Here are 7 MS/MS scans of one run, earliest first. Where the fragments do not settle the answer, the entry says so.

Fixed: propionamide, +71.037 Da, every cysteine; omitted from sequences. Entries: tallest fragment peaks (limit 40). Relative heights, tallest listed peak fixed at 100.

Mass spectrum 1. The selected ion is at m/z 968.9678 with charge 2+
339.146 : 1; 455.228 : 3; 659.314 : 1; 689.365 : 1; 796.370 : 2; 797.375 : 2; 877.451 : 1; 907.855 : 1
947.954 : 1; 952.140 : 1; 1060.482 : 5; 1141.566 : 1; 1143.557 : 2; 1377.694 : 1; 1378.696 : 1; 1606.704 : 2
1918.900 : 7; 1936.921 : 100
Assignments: 659.314 = b6+; 796.370 = b7+; 877.451 = y8+; 1060.482 = b9+; 1141.566 = y10+; 1377.694 = y12+; 1378.696 = y12+ 13C; 1936.921 = prec+
Possible peptides: {"GQTCVVHYTGMLEDGKK": 0.90}

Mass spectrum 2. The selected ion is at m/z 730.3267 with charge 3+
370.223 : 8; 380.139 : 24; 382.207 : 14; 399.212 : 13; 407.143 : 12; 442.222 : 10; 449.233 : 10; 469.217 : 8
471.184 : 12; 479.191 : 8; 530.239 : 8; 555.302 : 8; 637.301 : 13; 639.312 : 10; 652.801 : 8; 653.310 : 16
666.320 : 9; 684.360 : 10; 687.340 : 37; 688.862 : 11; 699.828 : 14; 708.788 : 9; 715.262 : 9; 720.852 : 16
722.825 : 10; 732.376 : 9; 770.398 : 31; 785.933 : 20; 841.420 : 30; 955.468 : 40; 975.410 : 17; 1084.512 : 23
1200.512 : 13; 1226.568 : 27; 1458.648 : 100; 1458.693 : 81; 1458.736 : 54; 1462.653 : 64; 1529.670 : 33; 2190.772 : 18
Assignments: 382.207 = b4+; 399.212 = y3+; 407.143 = internal-M[Oxidation]MGA; 653.310 = b7-CH4SO+; 666.320 = y6-NH3+; 770.398 = y7+; 841.420 = y8+; 955.468 = y10+; 1084.512 = y11+; 1529.670 = y16+
Possible peptides: {"NPAVM[Oxidation]MGAEGMEGGASGNLHSR": 0.45, "NPAVMM[Oxidation]GAEGMEGGASGNLHSR": 0.40, "something else": 0.15}
Too few site-determining ions to place the modification firmly.

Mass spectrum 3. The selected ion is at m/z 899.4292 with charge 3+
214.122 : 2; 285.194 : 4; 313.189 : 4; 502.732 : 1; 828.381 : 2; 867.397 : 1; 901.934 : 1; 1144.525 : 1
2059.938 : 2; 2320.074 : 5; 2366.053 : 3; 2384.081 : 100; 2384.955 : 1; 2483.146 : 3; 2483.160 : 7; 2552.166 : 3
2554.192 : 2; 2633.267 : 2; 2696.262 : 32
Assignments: 214.122 = b3+; 285.194 = a4+; 313.189 = b4+; 2320.074 = y20-CH4SO+; 2366.053 = y20-H2O+; 2384.081 = y20+; 2483.146 = y21+; 2554.192 = y22+; 2696.262 = prec+
Possible peptides: {"AAAVPVEFQEHHLSEVQNM[Oxidation]ASEEK": 0.60, "something else": 0.40}

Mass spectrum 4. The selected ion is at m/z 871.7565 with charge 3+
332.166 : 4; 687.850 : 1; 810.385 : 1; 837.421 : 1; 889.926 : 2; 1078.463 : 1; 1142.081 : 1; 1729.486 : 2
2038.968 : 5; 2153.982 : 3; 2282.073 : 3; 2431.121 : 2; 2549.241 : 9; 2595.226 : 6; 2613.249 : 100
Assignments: 332.166 = b3+; 687.850 = y11++; 810.385 = y20+++; 837.421 = y7+; 2038.968 = y17+; 2153.982 = y18+; 2282.073 = y19+; 2613.249 = prec+
Possible peptides: {"AIM[Oxidation]KDPDDHTVCHLLFANQTEK": 0.60, "something else": 0.40}

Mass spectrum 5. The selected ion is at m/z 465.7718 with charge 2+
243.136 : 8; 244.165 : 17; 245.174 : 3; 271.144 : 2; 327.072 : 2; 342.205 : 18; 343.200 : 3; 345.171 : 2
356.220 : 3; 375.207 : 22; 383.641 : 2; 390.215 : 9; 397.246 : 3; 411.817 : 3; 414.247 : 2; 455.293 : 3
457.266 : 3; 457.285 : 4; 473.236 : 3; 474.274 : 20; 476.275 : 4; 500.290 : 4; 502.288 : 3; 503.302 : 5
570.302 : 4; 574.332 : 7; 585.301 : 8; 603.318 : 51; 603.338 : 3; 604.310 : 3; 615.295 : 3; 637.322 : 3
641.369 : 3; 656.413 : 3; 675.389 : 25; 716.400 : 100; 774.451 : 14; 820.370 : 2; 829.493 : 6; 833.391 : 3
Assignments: 243.136 = internal-IE; 244.165 = y2+; 342.205 = internal-IEV; 356.220 = internal-LIE; 375.207 = y3+; 457.266 = b4+; 474.274 = y4+; 585.301 = y5-H2O+; 603.318 = y5+; 716.400 = y6+; 829.493 = y7+
Possible peptides: {"TLIEVMPK": 0.99}

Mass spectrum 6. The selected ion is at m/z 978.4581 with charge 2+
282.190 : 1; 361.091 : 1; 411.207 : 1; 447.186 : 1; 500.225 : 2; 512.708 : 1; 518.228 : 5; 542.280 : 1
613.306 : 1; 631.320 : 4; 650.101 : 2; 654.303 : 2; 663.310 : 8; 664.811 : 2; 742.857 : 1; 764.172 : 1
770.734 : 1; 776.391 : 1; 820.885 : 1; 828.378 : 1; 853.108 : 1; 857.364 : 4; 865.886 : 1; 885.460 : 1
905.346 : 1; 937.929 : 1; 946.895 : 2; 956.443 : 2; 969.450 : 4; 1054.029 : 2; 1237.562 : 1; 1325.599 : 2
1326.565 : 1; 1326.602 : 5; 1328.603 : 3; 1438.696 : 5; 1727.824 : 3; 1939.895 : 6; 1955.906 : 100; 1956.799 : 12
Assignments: 447.186 = b4+; 500.225 = b5-H2O+; 518.228 = b5+; 613.306 = b6-H2O+; 631.320 = b6+; 654.303 = y11-H2O++; 663.310 = y11++; 820.885 = y14++; 857.364 = y6+; 956.443 = y7+; 969.450 = prec-H2O++; 1325.599 = y11+; 1438.696 = y12+; 1727.824 = y15+; 1955.906 = prec+
Possible peptides: {"DLSMALPSGQVCHDQQR": 0.90}

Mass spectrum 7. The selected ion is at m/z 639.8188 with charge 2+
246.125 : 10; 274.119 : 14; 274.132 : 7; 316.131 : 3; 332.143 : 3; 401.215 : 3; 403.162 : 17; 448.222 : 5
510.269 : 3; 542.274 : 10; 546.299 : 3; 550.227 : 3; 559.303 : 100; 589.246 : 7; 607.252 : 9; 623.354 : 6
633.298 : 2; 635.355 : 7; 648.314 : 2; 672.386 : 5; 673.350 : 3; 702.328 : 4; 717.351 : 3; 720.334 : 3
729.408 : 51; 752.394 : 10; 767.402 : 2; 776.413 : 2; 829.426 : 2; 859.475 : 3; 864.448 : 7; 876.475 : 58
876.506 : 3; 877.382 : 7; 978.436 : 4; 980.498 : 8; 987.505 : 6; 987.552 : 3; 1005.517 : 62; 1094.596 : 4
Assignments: 246.125 = a2+; 274.119 = b2+; 316.131 = internal-WE; 332.143 = y2-NH3+; 403.162 = b3+; 542.274 = y4-NH3+; 550.227 = b4+; 559.303 = y4+; 589.246 = b5-H2O+; 607.252 = b5+; 672.386 = y5+; 702.328 = b6-H2O+; 720.334 = b6+; 729.408 = y6+; 876.475 = y7+; 987.505 = y8-H2O+; 1005.517 = y8+
Possible peptides: {"SWEFGIPLCR": 0.99}

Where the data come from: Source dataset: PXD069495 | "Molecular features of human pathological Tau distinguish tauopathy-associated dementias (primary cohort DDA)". Source organism: Homo sapiens. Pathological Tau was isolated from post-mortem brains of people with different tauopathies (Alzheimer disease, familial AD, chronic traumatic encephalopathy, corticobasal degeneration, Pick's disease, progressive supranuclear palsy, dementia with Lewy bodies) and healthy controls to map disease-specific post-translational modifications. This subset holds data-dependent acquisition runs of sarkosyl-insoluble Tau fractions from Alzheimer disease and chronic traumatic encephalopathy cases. Sample details: material: cerebral cortex; clinical group: chronic traumatic encephalopathy; extract: sarkosyl-insoluble fraction. The digestion used trypsin. Data acquired on timsTOF Pro.